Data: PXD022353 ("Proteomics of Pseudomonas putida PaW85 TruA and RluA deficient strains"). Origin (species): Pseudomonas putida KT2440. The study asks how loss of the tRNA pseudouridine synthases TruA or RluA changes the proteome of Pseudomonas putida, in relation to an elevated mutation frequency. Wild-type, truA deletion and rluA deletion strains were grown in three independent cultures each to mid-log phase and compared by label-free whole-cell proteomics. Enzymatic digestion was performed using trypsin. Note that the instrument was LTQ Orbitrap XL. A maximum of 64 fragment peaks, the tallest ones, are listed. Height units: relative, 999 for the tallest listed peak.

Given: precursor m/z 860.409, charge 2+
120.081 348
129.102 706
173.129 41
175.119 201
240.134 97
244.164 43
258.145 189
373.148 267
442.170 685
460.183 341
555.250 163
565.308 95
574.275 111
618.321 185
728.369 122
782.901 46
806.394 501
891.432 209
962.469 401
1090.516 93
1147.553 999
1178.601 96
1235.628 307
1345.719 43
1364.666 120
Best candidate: [Gln->pyro-Glu]-QNFSIGQAYYFKDR (almost certain)
Monoisotopic mass: 1718.8053 Da
Cleavages seen: 9 of 13
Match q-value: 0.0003
Species: Pseudomonas putida
Precursor neutral mass: 1718.803 Da
Assignments:
m/z 1147.55: y9
m/z 442.17: b4-H2O
m/z 962.47: y7
m/z 120.08: Imm-F
m/z 460.18: b4
m/z 373.15: b3
m/z 891.43: y6
m/z 175.12: y1
m/z 258.15: SIG internal
m/z 555.25: b5-H2O
m/z 728.37: y5
m/z 574.28: y9++
m/z 240.13: SIG-H2O internal
m/z 565.31: y4
m/z 1090.52: y8